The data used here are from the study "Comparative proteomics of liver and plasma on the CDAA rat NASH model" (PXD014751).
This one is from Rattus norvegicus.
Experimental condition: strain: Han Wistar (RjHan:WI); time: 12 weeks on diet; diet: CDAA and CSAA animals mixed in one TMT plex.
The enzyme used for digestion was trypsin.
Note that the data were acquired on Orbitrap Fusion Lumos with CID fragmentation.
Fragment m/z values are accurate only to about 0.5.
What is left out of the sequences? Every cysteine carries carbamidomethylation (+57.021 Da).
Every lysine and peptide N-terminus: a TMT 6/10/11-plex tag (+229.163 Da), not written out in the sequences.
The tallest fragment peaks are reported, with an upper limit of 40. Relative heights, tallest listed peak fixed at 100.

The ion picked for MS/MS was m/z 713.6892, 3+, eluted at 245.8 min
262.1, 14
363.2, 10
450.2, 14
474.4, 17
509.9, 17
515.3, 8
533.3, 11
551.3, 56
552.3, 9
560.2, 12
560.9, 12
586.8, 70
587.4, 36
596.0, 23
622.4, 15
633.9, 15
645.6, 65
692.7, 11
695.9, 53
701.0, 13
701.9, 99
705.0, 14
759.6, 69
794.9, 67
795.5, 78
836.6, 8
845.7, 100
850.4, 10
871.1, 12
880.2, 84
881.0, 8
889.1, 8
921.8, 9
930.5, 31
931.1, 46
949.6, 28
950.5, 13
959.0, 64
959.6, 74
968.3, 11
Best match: CSGIASAAATAVEVATSTGW
Confidence: 90%
Mods: only the fixed ones
Molecular formula: C88[13C]4H148N23[15N]O32S
Calculated monoisotopic mass: 2138.0517 Da
Matched intensity: 56%
Backbone bonds with an ion: 11 of 19
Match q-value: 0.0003
Taxon: Rattus norvegicus
Observed mass: 2138.046 Da
Termini: one end was not made by the enzyme
Order not shown by the fragments: C1-A8, E13-V14
Annotated peaks: 262.1 -> y2 +GW, 363.2 -> y3 +T, 450.2 -> y4 +S, 551.3 -> y5 +T, 622.4 -> y6 +A, 850.4 -> y8 +EV, 949.6 -> y9 +V, 474.4 -> b8 2+, 509.9 -> b9 2+ +A, 560.2 -> b10 2+ +T, 596.0 -> b11 2+ +A, 645.6 -> b12 2+ +V, 759.6 -> b14 2+ +EV, 794.9 -> b15 2+ +A, 845.7 -> b16 2+ +T, 889.1 -> b17 2+ +S, 968.3 -> b19 2+ +TG, 533.3 -> y5-H2O, 701.0 -> b13-H2O 2+, 836.6 -> b16-H2O 2+, 880.2 -> b17-H2O 2+, 959.0 -> b19-H2O 2+, 552.3 -> y5 isotope, 950.5 -> y9 isotope